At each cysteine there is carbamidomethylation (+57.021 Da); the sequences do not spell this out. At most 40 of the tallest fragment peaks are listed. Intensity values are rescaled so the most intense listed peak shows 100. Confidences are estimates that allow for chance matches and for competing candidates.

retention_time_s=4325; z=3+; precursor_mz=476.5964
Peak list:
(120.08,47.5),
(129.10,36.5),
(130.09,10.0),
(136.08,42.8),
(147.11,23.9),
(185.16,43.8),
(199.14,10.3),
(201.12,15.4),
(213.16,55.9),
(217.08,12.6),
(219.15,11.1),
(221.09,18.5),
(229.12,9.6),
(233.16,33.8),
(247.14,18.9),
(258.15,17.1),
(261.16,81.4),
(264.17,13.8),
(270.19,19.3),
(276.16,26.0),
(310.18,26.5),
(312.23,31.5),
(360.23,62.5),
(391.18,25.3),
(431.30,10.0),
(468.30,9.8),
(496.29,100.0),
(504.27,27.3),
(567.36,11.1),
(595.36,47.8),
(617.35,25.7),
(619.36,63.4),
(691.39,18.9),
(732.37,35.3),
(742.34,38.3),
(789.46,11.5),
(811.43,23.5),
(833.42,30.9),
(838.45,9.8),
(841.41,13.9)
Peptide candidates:
- RLPEVTDLIDEK	near certain, 99%
Modifications: none; Precursor mass error: +0.4 ppm; Order not shown by the fragments: R1-L2, P3-E4
Peak labels: {"147.11": "y1+", "276.16": "y2+", "391.18": "y3+", "504.27": "y4+", "617.35": "y5+", "732.37": "y6+", "833.42": "y7+", "270.19": "b2+", "496.29": "b4+", "595.36": "b5+", "811.43": "b7+", "129.10": "y1-H2O+", "130.09": "y1-NH3+", "258.15": "y2-H2O+", "567.36": "a5+"}

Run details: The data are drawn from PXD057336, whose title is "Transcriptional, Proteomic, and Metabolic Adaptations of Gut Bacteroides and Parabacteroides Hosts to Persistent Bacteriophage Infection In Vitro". The proteins underwent trypsin digestion. The instrument was Orbitrap Exploris 480, and the fragmentation method was HCD.